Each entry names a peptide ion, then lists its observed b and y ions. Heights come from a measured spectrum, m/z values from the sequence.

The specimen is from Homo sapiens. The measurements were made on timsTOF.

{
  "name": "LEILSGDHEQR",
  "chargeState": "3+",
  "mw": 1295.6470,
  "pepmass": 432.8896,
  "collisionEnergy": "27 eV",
  "mz": [243.134, 285.143, 303.178, 342.657, 356.218, 371.167, 414.683, 432.220, 433.224, 471.225, 497.746, 527.767, 556.334, 569.279, 592.289, 684.306, 741.327, 828.359, 941.444],
  "intensity": [33, 62, 40, 42, 44, 62, 68, 63, 27, 100, 44, 53, 31, 38, 28, 22, 42, 78, 26],
  "assignment": ["b2", "y4(2+)", "y2", "y5(2+)", "b3", "y6(2+)", "y7(2+)", "y3", "b8(2+)", "y8(2+)", "b9(2+)", "y9(2+)", "b5", "y4", "y10(2+)", "y5", "y6", "y7", "y8"]
}

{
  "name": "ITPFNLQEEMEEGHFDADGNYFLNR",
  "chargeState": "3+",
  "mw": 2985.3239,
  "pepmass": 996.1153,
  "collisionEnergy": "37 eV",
  "mz": [459.260, 573.303, 686.387, 734.834, 763.345, 814.446, 828.372, 883.442, 892.387, 943.488, 957.907, 959.420, 998.469, 1022.429, 1069.506, 1086.950, 1150.979, 1184.533, 1203.571, 1207.521, 1264.543, 1331.601, 1338.077, 1386.603, 1437.127],
  "intensity": [43, 78, 57, 88, 94, 54, 36, 51, 34, 68, 46, 100, 62, 88, 46, 62, 28, 38, 62, 36, 40, 33, 58, 46, 54],
  "assignment": ["b4", "b5", "b6", "y12(2+)", "y13(2+)", "b7", "b14(2+)", "y7", "y15(2+)", "b8", "y16(2+)", "b16(2+)", "y8", "y17(2+)", "y9", "y18(2+)", "y19(2+)", "y10", "b10", "y20(2+)", "y21(2+)", "y11", "y22(2+)", "y23(2+)", "y24(2+)"]
}

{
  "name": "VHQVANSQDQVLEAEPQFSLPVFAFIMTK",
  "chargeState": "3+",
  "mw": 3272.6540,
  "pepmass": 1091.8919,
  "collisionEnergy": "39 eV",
  "mz": [379.201, 492.285, 554.263, 603.797, 639.353, 660.339, 710.391, 760.379, 813.442, 824.900, 857.459, 877.963, 937.456, 978.003, 979.459, 1034.545, 1053.580, 1107.518, 1111.048, 1166.664, 1206.586, 1209.108, 1391.695, 1400.765, 1448.237, 1448.713, 1625.876, 1648.792],
  "intensity": [22, 62, 60, 44, 73, 47, 60, 60, 97, 62, 33, 70, 33, 30, 87, 47, 36, 31, 100, 30, 44, 41, 58, 68, 25, 34, 36, 19],
  "assignment": ["y3", "y4", "b10(2+)", "b11(2+)", "y5", "b12(2+)", "y6", "b14(2+)", "y14(2+)", "b15(2+)", "y7", "y15(2+)", "b17(2+)", "y17(2+)", "b9", "y18(2+)", "y9", "b10", "b20(2+)", "y10", "b11", "b22(2+)", "b25(2+)", "y12", "b26(2+)", "b13", "y14", "b15"]
}

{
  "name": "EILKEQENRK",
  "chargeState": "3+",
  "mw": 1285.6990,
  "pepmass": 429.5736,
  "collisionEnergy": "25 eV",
  "mz": [243.134, 303.214, 337.683, 402.204, 417.257, 466.251, 484.313, 522.793, 546.299, 570.804, 579.336, 613.356, 674.358, 741.414, 803.401, 931.496],
  "intensity": [10, 6, 14, 33, 14, 84, 9, 100, 18, 21, 57, 6, 51, 6, 46, 9],
  "assignment": ["b2", "y2", "y5(2+)", "y6(2+)", "y3", "y7(2+)", "b4", "y8(2+)", "y4", "b9(2+)", "y9(2+)", "b5", "y5", "b6", "y6", "y7"]
}